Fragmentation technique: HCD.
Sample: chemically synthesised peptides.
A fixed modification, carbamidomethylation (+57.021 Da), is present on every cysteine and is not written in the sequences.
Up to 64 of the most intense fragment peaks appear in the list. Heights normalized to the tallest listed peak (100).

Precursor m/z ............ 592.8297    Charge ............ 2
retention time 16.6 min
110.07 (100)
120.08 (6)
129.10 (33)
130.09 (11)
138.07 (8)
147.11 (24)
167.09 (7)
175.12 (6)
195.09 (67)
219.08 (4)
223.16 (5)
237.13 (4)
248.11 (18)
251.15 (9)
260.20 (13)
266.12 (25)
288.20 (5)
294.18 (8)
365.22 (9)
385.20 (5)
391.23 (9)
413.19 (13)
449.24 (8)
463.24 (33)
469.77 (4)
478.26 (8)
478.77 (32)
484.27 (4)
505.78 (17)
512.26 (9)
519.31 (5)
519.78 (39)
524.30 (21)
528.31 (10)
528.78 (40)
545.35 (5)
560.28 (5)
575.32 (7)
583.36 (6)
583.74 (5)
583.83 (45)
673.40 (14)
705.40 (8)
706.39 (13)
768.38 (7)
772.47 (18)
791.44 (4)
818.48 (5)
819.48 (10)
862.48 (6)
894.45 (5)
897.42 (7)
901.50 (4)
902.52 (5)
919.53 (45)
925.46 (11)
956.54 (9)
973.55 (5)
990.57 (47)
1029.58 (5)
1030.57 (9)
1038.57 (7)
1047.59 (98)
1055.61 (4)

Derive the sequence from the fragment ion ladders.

The precursor ion (m/z 592.8297, charge 2+) has a neutral mass of 1183.645 Da.

From the C-terminus, the y series, with water plus one proton (19.018) as its origin:
y1 147.11: +128.09 = K
y2 260.20: +113.09 = L/I
y4 545.35: +285.15 = tentatively E + R, or V + W, order unknown
y5 673.40: +128.05 = Q
y6 772.47: +99.07 = V
y7 919.53: +147.06 = F
y8 990.57: +71.04 = A
y9 1047.59: +57.02 = G
The whole peptide (MH+) lies 137.06 above the last y ion, matching H

Reading the b ions from the N-terminus, with a proton (1.007) as the start:
b2 195.09: +194.08 = tentatively G + H, order unknown
b3 266.12: +71.03 = A
b4 413.19: +147.07 = F
b5 512.26: +99.07 = V
b ion 925.46: +413.20 = an open gap
Last b ion to whole peptide (MH+, less water): 241.18 = tentatively K + L/I, order unknown

The steps fix HGAFVQ(285.15 Da)LK, where a mass stands for residues that they leave open. L is written for L/I.

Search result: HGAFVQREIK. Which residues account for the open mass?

RE weighs 285.144, for the gap of 285.15.
Peptide mass: 1183.646 Da (calculated).

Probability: 0.99
Annotated peaks: 110.07 [immonium H], 120.08 [immonium F], 129.10 [y1-H2O], 130.09 [y1-NH3], 147.11 [y1], 167.09 [a2], 195.09 [b2], 248.11 [b3-H2O], 260.20 [y2], 266.12 [b3], 385.20 [a4], 413.19 [b4], 463.24 [b8++], 484.27 [a5], 512.26 [b5], 519.78 [b9++], 524.30 [y9++], 545.35 [y4], 583.83 [precursor-H2O++], 673.40 [y5], 772.47 [y6], 902.52 [y7-NH3], 919.53 [y7], 925.46 [b8], 973.55 [y8-NH3], 990.57 [y8], 1029.58 [y9-H2O], 1030.57 [y9-NH3], 1047.59 [y9]